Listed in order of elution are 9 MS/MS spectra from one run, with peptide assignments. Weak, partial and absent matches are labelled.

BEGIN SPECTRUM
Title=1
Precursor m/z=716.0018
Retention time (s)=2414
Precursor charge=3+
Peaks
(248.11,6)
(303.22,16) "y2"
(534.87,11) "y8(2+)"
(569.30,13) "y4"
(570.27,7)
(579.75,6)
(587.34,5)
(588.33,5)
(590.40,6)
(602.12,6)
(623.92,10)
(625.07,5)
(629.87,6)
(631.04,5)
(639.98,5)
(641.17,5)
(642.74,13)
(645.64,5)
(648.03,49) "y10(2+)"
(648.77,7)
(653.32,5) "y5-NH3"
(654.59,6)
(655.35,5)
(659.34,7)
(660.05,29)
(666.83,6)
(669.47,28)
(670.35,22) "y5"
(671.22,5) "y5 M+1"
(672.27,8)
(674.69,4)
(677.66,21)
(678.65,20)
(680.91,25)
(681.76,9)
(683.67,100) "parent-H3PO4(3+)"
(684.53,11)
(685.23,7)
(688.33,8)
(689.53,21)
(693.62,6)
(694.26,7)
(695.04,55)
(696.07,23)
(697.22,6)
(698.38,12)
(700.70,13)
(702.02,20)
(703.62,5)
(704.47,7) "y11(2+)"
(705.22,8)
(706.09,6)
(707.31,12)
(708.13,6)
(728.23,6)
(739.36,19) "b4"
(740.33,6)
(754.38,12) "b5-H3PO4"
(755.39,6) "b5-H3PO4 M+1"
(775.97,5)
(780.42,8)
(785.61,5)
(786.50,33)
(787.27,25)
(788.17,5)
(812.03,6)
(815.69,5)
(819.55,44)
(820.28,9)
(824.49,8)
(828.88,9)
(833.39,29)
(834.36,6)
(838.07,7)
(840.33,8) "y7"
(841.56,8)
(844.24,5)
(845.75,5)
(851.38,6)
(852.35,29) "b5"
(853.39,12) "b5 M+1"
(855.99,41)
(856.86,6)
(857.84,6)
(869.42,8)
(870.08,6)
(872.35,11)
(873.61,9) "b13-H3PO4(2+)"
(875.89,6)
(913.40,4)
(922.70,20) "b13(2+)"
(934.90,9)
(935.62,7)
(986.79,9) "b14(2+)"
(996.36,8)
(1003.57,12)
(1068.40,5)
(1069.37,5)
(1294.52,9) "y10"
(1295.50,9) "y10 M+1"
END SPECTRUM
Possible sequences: {"[+229.1629]-S[+79.9663]VENLPEC[+125.0477]GITHEQR": "90%"}
Monoisotopic mass: 2144.9765 Da; Organism: Mus musculus; Precursor neutral mass: 2144.984 Da; Stretches of unproven order: S1-N4, P6-E7, G9-I10, H12-E13

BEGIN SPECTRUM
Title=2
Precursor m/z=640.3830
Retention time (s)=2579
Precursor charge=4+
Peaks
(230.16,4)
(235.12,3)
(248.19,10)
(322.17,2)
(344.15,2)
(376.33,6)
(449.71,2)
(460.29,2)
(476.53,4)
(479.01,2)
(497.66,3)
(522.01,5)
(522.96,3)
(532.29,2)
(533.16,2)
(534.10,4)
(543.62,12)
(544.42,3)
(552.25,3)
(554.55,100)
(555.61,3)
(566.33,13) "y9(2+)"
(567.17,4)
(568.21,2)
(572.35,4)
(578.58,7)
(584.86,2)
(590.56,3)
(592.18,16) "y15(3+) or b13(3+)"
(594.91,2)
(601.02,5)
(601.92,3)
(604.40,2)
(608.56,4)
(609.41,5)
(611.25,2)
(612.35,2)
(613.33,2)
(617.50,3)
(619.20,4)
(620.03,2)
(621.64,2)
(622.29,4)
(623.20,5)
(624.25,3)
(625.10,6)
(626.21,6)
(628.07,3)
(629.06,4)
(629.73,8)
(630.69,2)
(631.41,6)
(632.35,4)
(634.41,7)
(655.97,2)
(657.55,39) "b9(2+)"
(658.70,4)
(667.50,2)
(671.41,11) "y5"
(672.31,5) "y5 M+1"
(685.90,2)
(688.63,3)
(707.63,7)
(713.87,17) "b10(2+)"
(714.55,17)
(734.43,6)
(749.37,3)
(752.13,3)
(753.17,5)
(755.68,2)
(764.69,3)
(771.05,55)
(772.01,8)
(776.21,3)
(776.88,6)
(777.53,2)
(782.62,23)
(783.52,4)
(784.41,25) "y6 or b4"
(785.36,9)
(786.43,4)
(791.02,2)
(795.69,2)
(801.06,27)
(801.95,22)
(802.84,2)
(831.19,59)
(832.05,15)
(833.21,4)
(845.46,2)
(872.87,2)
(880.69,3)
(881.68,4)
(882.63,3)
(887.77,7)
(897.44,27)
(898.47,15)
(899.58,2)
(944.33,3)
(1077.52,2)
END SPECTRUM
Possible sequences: {"[+229.1629]-C[+125.0477]GIRTSDIIILPHIILNRR as its M+1 isotope": "95%"}
Monoisotopic mass: 2556.4889 Da; Organism: Mus musculus; Precursor neutral mass: 2557.503 Da (M+1 peak); Stretches of unproven order: C1-I9, L11-I14, I15-R19

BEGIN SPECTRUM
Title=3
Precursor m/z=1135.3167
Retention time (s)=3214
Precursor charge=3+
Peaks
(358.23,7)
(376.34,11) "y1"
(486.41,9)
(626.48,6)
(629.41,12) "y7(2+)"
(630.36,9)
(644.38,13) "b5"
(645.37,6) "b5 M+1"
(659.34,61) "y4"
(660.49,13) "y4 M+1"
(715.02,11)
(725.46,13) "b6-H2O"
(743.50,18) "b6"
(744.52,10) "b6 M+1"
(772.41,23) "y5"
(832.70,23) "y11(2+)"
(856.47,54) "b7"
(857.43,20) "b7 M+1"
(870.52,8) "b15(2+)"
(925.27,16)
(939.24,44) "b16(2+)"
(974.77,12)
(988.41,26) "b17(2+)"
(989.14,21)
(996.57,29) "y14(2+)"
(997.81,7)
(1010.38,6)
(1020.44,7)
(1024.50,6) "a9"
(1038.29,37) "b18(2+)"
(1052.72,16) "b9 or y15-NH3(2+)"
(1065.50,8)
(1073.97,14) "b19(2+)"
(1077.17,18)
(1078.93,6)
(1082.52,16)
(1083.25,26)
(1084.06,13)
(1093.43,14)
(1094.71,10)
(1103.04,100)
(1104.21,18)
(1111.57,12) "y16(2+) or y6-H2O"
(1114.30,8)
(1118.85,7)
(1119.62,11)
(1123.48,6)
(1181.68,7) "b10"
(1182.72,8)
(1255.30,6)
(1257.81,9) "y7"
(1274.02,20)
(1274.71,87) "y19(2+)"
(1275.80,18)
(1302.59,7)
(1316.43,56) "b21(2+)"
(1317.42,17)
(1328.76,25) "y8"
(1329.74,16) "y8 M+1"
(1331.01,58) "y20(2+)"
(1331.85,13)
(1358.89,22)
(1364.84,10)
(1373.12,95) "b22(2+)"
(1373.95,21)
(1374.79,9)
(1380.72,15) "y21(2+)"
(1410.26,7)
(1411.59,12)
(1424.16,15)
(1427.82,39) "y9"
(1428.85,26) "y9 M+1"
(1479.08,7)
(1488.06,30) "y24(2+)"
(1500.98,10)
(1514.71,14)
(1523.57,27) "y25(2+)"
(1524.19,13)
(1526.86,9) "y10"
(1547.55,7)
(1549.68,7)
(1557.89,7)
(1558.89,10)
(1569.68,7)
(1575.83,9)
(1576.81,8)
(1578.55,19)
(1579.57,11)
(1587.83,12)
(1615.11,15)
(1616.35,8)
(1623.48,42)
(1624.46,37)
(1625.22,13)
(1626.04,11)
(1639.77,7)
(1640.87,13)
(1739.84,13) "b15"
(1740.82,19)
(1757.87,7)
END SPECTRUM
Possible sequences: {"[+229.1629]-QAGASVLPVETEAQEHVVAQK[+229.1629]LPGEK[+229.1629] as its M+1 isotope": "99%"}
Monoisotopic mass: 3401.9127 Da; Organism: Mus musculus; Precursor neutral mass: 3402.928 Da (M+1 peak); Stretches of unproven order: G3-S5, P8-E10, T11-E12, A13-E15, Q20-K21, P23-E25

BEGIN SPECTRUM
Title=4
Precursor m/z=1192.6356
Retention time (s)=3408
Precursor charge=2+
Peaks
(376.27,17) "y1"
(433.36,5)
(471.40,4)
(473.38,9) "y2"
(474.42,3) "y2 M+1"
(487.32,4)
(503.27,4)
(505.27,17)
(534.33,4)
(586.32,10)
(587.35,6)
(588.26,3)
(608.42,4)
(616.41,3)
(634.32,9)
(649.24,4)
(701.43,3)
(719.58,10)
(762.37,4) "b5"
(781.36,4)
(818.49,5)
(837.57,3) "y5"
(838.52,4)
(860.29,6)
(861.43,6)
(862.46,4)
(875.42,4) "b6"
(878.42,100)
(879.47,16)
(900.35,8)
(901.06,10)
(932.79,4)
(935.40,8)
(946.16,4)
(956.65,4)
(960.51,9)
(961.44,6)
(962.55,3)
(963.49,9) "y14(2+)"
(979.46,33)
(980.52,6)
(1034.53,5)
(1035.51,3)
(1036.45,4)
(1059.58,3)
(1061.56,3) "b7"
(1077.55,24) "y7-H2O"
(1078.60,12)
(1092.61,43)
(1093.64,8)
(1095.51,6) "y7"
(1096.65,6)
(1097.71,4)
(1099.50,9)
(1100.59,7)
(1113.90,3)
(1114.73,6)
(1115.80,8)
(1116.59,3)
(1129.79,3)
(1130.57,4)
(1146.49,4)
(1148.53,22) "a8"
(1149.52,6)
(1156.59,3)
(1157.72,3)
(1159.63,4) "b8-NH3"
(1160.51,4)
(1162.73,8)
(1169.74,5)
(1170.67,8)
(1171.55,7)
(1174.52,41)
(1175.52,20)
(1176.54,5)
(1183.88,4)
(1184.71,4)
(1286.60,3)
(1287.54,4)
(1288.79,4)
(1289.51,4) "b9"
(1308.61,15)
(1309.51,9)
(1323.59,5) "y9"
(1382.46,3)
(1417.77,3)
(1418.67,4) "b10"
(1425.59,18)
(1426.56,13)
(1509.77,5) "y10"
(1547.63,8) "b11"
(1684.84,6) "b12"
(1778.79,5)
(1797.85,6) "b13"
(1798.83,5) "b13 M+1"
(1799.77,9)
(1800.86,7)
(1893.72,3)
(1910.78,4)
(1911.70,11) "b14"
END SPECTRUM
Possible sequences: {"[+229.1629]-ETTNSIWN[+0.9840]IEEHINPK[+229.1629]": "70%"}
Precursor neutral mass: 2383.257 Da

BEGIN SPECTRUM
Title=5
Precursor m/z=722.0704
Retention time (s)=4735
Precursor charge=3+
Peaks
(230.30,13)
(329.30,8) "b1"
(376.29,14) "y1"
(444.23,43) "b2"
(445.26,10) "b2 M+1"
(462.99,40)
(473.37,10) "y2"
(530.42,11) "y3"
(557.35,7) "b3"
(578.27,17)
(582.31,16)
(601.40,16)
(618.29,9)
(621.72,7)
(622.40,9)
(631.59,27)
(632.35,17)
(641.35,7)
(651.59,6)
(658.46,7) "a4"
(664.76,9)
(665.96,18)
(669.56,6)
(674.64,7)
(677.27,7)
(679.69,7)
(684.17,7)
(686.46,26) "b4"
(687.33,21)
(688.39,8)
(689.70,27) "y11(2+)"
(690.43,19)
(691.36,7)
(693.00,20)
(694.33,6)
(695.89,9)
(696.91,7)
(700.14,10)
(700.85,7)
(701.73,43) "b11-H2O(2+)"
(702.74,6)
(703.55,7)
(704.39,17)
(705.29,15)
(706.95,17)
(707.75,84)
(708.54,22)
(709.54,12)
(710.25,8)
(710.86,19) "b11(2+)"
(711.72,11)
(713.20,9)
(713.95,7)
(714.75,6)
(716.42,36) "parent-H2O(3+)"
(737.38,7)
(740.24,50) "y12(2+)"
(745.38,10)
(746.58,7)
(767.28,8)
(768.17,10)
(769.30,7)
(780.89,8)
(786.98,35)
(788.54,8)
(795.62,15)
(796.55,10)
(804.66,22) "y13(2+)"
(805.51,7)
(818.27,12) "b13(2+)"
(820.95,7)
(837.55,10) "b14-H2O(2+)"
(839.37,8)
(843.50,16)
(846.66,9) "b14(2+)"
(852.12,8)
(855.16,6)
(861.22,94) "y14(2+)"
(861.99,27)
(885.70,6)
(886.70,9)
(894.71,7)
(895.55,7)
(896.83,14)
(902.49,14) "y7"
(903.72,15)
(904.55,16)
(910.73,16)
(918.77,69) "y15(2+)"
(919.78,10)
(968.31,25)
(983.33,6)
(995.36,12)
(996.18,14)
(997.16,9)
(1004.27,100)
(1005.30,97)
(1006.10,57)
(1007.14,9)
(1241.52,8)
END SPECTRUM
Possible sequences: {"[+229.1629]-VDIETPNLEGTLTGPK[+229.1629] with a sodium ion in place of a proton (+21.982 Da) (unlocalised)": "90%"}
Organism: Mus musculus; Precursor neutral mass: 2163.189 Da

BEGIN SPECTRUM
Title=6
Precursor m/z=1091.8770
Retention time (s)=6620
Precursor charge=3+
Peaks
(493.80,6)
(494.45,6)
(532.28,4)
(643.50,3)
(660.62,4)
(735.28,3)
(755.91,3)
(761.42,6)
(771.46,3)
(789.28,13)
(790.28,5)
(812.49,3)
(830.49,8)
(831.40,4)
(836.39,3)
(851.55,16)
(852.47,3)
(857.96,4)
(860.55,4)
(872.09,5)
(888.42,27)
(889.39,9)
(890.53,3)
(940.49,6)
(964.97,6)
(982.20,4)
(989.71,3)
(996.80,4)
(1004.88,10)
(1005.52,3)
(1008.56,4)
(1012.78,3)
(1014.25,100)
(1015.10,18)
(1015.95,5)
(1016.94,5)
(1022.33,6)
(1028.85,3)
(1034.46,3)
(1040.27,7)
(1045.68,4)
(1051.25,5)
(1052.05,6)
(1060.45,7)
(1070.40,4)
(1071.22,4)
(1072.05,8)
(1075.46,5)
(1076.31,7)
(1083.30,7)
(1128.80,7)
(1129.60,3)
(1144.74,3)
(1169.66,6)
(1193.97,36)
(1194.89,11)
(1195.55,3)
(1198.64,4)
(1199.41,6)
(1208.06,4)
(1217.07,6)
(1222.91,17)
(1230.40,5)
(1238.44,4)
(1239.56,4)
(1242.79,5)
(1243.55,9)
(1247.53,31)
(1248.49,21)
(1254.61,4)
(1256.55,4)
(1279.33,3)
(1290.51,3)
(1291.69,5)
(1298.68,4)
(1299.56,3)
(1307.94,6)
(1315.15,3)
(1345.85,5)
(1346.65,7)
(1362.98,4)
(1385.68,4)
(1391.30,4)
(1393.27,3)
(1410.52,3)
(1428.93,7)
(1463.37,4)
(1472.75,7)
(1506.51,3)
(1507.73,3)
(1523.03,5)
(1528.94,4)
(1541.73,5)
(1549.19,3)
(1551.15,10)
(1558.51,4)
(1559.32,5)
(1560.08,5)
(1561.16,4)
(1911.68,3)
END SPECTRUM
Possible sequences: none found
Precursor neutral mass: 3272.609 Da

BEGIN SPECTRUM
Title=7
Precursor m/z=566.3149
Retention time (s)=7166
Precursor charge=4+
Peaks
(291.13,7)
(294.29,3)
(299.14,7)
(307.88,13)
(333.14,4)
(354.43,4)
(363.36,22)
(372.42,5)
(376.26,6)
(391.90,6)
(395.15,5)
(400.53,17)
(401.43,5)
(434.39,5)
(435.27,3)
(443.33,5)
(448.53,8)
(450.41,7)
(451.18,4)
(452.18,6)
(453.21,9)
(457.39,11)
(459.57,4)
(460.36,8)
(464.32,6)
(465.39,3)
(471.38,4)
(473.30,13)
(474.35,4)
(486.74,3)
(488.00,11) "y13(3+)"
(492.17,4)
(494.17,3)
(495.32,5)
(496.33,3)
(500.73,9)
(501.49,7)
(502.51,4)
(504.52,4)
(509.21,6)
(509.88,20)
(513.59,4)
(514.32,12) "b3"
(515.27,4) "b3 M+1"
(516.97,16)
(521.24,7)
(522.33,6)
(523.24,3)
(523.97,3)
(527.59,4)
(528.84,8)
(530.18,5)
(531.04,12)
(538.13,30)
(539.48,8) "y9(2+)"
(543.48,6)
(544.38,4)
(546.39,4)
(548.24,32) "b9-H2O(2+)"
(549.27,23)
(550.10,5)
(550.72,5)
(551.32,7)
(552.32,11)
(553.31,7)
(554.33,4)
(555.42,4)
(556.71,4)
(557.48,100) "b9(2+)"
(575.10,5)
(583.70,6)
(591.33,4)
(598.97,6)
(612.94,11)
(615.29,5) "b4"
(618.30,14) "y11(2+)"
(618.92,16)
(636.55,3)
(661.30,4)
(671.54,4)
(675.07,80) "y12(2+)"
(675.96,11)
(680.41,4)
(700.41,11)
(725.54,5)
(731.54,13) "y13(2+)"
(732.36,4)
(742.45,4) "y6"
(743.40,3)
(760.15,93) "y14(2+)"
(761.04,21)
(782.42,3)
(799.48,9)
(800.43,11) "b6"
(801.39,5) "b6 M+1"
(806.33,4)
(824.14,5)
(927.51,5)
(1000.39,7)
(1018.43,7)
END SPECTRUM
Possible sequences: {"[+229.1629]-LGNTQGIISAFSTIMSVHR as its M+1 isotope": "99%"}
Monoisotopic mass: 2260.2201 Da; Organism: Mus musculus; Precursor neutral mass: 2261.230 Da (M+1 peak); Stretches of unproven order: L1-N3, F11-T13, I14-R19

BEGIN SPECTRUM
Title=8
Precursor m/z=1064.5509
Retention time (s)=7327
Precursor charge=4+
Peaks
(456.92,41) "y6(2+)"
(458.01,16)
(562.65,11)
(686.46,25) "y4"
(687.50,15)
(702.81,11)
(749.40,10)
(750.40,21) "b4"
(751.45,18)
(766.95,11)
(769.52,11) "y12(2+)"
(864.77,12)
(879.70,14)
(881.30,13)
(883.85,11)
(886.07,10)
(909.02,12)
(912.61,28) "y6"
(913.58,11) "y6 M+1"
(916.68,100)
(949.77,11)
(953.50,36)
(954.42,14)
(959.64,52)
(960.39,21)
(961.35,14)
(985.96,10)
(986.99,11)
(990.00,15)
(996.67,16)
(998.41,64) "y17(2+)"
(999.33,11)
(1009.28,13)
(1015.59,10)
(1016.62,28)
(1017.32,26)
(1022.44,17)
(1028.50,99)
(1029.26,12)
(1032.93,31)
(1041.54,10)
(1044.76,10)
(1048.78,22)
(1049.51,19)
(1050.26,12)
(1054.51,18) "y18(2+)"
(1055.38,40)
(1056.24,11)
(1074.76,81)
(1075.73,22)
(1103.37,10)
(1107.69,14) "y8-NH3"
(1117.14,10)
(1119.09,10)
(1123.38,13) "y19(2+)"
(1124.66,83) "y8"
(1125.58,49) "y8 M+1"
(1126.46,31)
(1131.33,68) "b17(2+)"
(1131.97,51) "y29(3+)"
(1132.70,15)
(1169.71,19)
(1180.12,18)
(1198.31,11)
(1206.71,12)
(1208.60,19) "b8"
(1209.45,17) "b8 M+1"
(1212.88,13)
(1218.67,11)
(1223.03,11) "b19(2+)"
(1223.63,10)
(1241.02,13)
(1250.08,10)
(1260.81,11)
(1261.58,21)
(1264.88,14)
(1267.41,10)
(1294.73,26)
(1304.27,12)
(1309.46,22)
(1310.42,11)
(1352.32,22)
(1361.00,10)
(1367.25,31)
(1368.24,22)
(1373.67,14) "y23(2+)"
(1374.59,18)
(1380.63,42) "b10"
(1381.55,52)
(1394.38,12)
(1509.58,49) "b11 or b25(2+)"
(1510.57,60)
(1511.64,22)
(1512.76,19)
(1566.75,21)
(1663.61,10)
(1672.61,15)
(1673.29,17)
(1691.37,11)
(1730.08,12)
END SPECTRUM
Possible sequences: {"[+229.1629]-VEYELSEEGDEPQYLDLPSTATSVNIPDLLPGRK[+229.1629] and a sodium ion in place of a proton (+21.982 Da), position not fixed by the fragments": "90%"}
Organism: Mus musculus; Precursor neutral mass: 4254.174 Da

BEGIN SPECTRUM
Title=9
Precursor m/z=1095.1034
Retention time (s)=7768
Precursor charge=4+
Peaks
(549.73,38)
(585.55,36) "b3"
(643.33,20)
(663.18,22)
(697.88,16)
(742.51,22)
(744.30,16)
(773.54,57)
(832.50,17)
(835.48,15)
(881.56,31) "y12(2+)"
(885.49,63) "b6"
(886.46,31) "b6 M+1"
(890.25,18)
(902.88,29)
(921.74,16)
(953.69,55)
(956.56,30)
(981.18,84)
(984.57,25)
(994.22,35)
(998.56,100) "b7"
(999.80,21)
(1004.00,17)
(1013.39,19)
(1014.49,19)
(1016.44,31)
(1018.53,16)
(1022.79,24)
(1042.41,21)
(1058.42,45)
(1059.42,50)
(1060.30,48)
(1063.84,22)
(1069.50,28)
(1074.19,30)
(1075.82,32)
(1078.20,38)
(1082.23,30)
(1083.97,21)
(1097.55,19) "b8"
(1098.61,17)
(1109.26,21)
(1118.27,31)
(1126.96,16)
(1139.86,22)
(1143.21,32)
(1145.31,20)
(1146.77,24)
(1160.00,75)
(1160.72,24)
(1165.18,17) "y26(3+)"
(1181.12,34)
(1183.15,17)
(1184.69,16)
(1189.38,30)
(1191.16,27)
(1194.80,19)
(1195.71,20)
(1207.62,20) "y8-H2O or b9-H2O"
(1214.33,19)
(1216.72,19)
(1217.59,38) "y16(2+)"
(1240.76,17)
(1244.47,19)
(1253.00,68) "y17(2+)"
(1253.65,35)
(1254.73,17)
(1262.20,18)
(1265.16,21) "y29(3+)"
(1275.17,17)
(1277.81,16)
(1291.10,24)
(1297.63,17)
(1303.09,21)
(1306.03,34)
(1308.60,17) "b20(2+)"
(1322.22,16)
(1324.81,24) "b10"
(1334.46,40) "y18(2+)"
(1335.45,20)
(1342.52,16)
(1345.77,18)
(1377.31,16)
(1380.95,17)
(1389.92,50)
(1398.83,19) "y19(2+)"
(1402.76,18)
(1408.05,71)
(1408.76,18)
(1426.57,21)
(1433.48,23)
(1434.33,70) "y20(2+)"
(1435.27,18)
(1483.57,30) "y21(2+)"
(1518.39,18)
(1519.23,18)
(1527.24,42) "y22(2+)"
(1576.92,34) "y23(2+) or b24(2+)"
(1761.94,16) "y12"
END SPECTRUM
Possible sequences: {"[+229.1629]-LEIGQDLVQVSVAQYADTVK[+229.1629]PEFYLN[+0.9840]SYTNK[+229.1629]R": "75%", "[+229.1629]-LEIGQDLVQVSVAQYADTVK[+229.1629]PEFYLNSYTN[+0.9840]K[+229.1629]R": "10%"}
Organism: Mus musculus; Precursor neutral mass: 4376.384 Da

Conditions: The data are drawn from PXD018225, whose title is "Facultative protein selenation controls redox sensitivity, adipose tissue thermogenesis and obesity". The sample comes from Mus musculus. The digestion used trypsin. Tandem mass spectra were obtained on LTQ Orbitrap Velos by means of CID fragmentation. The fragment scans are low resolution (about ±0.5 m/z).